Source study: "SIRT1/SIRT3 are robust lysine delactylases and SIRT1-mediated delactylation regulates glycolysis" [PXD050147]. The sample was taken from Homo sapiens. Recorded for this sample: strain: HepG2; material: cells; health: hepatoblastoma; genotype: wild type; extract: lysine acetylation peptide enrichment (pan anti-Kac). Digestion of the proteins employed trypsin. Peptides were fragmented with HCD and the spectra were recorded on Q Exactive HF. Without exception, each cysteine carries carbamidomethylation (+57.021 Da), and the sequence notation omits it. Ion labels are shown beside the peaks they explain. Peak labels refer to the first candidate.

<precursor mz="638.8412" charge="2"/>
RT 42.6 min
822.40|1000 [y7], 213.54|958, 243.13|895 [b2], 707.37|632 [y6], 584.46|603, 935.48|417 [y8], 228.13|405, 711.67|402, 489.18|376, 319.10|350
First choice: LEVLDSTK[Acetyl]SSR
Match confidence: very likely
Modifications: acetylation on K8 | Formula: C53H93N15O21 | Cleavages seen: 4 of 10 | Neutral mass: 1275.668 Da | Order taken from the database: L1-E2, S6-R11